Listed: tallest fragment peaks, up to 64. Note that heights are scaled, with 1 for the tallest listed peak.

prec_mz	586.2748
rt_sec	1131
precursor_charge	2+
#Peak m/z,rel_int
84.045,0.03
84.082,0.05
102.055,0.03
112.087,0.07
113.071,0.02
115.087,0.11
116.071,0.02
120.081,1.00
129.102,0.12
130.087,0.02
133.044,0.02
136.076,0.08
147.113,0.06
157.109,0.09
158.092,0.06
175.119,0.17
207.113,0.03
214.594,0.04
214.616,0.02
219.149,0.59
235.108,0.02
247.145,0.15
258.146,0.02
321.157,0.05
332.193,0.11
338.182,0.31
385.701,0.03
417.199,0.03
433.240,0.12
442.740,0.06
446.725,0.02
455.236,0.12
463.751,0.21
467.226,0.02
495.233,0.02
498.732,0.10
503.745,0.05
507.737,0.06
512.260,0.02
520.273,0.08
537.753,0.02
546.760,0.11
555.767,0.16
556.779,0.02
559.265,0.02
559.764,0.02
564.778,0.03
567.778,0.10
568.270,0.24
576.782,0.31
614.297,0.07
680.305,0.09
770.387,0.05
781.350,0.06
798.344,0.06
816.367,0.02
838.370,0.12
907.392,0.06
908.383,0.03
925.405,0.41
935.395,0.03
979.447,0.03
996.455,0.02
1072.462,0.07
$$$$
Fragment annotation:
y1 147.113
y3 332.193
y4 433.240
y5 520.273
y6 680.305
y7 781.350
y8 838.370
y9 925.405
y10 1072.462
b2 247.145
y1-H2O 129.102
y1-NH3 130.087
y2-NH3 258.146
y9-H2O 907.392
y9-NH3 908.383
a2 219.149
int(FS-CO) 207.113
int(FS) 235.108
Imm-Q-NH3 84.045
Imm-K-NH3 84.082
Imm-F 120.081
Imm-C(cam) 133.044
Ranking:
- VFSGTC(+57.02)STGQK - 0.99
Mods: carbamidomethylation on C6; Formula: C48H78N14O18S; Calculated mass: 1170.5339 Da; Protein: Tr-type G domain-containing protein (DPMN_107685, A0A9D4K7C8); Protein positions: 410-420; Observed mass: 1170.535 Da

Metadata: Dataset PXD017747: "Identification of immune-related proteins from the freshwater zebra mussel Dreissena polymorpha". In terms of species, the sample is from Dreissena polymorpha. Protein digestion was performed with trypsin. Instrument = Q Exactive HF.